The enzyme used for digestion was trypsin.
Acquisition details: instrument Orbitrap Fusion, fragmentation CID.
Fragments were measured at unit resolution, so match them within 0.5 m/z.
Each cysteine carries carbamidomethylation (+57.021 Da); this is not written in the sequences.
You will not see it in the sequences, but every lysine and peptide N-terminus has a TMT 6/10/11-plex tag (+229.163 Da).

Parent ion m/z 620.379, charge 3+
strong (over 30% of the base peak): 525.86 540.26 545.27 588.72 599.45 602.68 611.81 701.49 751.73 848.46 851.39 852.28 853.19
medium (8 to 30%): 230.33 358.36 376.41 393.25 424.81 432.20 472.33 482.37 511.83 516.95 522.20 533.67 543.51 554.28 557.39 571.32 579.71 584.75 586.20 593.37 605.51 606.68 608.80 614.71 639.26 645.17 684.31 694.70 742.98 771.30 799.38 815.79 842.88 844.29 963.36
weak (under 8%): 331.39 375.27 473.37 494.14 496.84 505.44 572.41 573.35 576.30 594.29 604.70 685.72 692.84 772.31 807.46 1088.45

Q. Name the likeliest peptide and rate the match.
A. QNVLSPEKEK
How sure: almost certain

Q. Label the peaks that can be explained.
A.
| m/z | ion |
|---|---|
| 358.36 | b_1 or y_1-H2O |
| 376.41 | y_1 |
| 472.33 | b_2 |
| 505.44 | y_2 |
| 545.27 | y_5++ |
| 554.28 | b_3-NH3 |
| 571.32 | b_3 |
| 572.41 | b_3 M+1 |
| 588.72 | y_6++ |
| 614.71 | precursor-H2O+++ |
| 645.17 | y_7++ |
| 684.31 | b_4 |
| 694.70 | y_8++ |
| 751.73 | y_9++ |
| 771.30 | b_5 |
| 772.31 | b_5 M+1 |

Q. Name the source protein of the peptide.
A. Peroxisomal ATPase PEX1 (PEX1, O43933), residues 350 to 359.

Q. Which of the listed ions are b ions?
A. b2, b3, b4 and b5.